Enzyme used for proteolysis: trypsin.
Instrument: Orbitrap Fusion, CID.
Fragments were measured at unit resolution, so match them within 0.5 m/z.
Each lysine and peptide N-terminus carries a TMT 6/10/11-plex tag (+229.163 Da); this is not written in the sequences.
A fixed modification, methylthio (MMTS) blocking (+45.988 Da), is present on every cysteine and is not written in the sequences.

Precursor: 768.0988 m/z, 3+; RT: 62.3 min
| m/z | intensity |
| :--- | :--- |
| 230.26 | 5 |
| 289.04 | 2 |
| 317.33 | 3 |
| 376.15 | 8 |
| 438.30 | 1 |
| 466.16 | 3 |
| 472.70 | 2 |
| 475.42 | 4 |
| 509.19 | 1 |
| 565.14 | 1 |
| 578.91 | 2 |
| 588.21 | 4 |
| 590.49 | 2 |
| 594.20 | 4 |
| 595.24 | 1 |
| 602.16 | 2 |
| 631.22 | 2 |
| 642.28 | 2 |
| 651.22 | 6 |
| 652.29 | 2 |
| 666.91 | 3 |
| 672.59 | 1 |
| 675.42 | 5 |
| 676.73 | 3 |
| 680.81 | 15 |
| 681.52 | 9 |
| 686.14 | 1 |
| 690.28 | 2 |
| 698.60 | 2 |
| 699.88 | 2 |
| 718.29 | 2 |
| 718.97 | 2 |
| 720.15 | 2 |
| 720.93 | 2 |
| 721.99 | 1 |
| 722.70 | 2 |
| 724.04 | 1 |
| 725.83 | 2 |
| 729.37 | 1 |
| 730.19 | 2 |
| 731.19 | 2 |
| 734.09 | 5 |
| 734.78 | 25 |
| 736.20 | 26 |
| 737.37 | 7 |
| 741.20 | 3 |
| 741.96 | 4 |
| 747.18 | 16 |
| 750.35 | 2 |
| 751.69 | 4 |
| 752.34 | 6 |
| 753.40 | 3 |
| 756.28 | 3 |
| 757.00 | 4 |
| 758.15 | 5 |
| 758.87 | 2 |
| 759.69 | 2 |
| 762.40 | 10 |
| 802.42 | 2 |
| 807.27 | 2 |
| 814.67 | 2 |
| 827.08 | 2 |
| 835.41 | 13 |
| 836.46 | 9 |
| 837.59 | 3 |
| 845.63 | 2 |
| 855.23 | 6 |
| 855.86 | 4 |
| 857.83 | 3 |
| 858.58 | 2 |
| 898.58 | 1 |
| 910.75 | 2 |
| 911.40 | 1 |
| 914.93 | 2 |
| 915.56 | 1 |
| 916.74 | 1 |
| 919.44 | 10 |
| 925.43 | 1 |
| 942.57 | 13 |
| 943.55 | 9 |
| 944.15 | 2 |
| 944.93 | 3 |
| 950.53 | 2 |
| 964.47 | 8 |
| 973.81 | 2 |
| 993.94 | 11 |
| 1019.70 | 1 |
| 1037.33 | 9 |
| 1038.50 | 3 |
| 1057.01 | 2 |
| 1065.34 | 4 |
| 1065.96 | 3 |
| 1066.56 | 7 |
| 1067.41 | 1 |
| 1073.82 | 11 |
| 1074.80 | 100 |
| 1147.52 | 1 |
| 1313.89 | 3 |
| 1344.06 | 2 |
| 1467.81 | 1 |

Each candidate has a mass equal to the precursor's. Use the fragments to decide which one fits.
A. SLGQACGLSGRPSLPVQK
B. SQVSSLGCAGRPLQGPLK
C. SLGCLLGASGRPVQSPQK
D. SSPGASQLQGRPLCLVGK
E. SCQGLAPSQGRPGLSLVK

Chosen: E (SCQGLAPSQGRPGLSLVK).

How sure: very high, 99%
Peak assignments:
734.78 → y12++
680.81 → b11++
835.41 → b6+
942.57 → y7+
993.94 → y17++
762.40 → prec-H2O+++
919.44 → y16++
943.55 → y7+ isotope
836.46 → b6+ isotope
376.15 → y1+
651.22 → b4+
675.42 → y4+
475.42 → y2+
594.20 → b3+
857.83 → b15++
466.16 → b2+
652.29 → b4+ isotope
1467.81 → y12+
595.24 → b3+ isotope
1147.52 → b9+